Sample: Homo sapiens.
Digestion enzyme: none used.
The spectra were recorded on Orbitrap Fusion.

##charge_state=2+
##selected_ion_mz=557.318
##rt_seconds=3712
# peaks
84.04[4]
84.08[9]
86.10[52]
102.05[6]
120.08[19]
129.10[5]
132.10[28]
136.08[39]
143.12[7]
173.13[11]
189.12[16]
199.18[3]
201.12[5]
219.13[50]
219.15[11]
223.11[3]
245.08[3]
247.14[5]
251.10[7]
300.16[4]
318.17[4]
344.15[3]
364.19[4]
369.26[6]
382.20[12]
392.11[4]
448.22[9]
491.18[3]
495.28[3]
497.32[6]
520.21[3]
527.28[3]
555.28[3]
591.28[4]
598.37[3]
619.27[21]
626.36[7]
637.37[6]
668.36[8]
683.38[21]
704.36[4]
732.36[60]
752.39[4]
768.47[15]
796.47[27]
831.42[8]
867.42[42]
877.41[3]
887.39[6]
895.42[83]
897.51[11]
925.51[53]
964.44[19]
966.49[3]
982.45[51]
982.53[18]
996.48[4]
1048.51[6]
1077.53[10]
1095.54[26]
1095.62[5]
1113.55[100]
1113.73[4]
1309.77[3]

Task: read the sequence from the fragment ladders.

Precursor: m/z 557.318; charge: 2+; neutral mass: 1112.621 Da.

y-ion ladder, read starting at the C-terminus, from H2O plus a proton (19.018):
y1 132.10: +113.08 = L/I
y2 189.12: +57.02 = G
y3 318.17: +129.05 = E
Whole peptide (MH+) minus the last y ion: 795.46 = an open gap

b fragments, read from the N-terminus, starting with one proton (1.007):
b(n) 369.26: +368.25 = an open gap
b(n) 497.32: +128.06 = Q
b(n) 626.36: +129.04 = E
b(n) 683.38: +57.02 = G
b(n) 796.47: +113.09 = L/I
b(n) 925.51: +129.04 = E
b(n) 982.53: +57.02 = G
Mass difference, last b ion to MH+ minus H2O: 113.09 = L/I

These singly charged ions give only part of the sequence: [368.25 Da]QEGLEGL. L = Leu or Ile.

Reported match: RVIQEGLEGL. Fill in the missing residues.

- RVI: calculated 368.254, observed 368.25
Total: 1112.619 Da calculated, 1112.621 Da from the precursor.

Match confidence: 0.99
Marked peaks: immonium E-H2O 84.04; immonium L/I 86.10; immonium E 102.05; y1 132.10; y2 189.12; y3-H2O 300.16; y3 318.17; b3 369.26; b4 497.32; a5 598.37; b5 626.36; b6 683.38; a7 768.47; b7 796.47; a8 897.51; b8 925.51; b9 982.53
Likely co-fragmented peptide: FVDDYTVRV [z=2] - b2 247.14; y5 637.37; y6 752.39; y7 867.42; y8 966.49; b8 996.48